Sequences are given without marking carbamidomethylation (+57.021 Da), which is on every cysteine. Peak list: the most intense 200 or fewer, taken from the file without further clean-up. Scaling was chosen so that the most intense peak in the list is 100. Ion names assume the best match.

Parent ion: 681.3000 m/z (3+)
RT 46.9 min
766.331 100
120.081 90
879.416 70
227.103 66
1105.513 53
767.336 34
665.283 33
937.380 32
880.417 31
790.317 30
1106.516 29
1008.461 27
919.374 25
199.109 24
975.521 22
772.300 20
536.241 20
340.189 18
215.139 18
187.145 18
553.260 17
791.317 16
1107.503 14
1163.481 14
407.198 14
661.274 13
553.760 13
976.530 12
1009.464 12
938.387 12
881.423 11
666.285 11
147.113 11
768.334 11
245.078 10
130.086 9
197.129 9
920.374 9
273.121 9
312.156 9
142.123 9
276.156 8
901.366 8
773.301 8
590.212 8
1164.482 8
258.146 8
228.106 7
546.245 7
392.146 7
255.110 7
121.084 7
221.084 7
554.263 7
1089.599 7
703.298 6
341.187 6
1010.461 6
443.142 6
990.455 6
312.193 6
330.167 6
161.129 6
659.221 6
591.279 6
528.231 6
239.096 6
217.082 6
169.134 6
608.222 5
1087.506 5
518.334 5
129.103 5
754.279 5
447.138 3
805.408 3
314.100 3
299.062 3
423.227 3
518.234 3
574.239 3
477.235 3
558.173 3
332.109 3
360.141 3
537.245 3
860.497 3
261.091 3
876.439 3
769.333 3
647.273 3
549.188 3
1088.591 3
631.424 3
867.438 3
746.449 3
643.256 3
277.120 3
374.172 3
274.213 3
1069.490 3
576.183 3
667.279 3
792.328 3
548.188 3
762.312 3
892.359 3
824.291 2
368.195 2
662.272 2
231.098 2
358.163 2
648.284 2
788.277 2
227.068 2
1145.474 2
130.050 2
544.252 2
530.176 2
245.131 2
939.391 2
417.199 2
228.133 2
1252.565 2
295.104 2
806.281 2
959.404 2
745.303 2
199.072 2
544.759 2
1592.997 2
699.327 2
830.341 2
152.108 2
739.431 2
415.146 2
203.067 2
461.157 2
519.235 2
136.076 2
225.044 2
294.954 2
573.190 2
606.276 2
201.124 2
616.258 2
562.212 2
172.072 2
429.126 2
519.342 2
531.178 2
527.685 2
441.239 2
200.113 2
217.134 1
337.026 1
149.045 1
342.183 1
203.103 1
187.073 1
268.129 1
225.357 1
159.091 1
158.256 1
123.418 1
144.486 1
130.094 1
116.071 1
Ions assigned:
y(6) 766.331
Imm-F 120.081
y(7) 879.416
int(PE) 227.103
y(9) 1105.513
y(6) iso1 767.336
y(5) 665.283
b(8) 937.380
y(7) iso1 880.417
b(7) 790.317
y(9) iso1 1106.516
y(8) 1008.461
b(8)-H2O 919.374
int(PE-CO) 199.109
b(7)-H2O 772.300
y(4) 536.241
int(PEI) 340.189
b(2) 215.139
a(2) 187.145
y(9)++ 553.260
b(7) iso1 791.317
b(10) 1163.481
y(3) 407.198
b(6) 661.274
y(9)++ iso1 553.760
y(8) iso1 1009.464
b(8) iso1 938.387
y(7) iso2 881.423
y(5) iso1 666.285
y(1) 147.113
y(6) iso2 768.334
int(ED) 245.078
y(1)-NH3 130.086
b(2)-H2O 197.129
b(8)-H2O iso1 920.374
b(3)-H2O 312.156
y(2) 276.156
b(7)-H2O iso1 773.301
b(10) iso1 1164.482
y(2)-H2O 258.146
int(PE) iso1 228.106
b(5) 546.245
int(DEF) 392.146
Imm-F iso1 121.084
y(9)++ iso2 554.263
y(8) iso2 1010.461
y(8)-H2O 990.455
b(3) 330.167
b(5)-H2O 528.231
int(TD) 217.082
y(9)-H2O 1087.506
y(1)-H2O 129.103
int(DSED) 447.138
int(DSE-H2O) 314.100
y(4)-H2O 518.234
int(DSE) 332.109
int(TEE) 360.141
y(4) iso1 537.245
int(EM) 261.091
y(6) iso3 769.333
y(5)-H2O 647.273
b(6)-H2O 643.256
int(EF) 277.120
int(EFP) 374.172
b(6) iso1 662.272
int(TE) 231.098
int(ED-H2O) 227.068
b(10)-H2O 1145.474
y(9)-H2O++ 544.252
int(FP) 245.131
b(8) iso2 939.391
b(4) 417.199
int(TD-H2O) 199.072
y(9)-H2O++ iso1 544.759
int(PEITEE) 699.327
int(DS) 203.067
int(SEDE) 461.157
y(4)-H2O iso1 519.235
int(PEIT) 441.239
int(PE-CO) iso1 200.113
int(FP-CO) 217.134
int(TE-CO) 203.103
Rank 1: LTDSEDEFPEITEEMEK
Estimated probability: 0.99
Modified residues: none; Formula: C86H132N18O37S; Calculated mass: 2040.8721 Da; Error: +2.9 ppm; Matched intensity: 79%; Taxon: Homo sapiens; Measured neutral mass: 2040.878 Da; Stretches of unproven order: L1-T2

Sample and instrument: Biological source: Homo sapiens. The digestion used trypsin. Fragmentation used: HCD.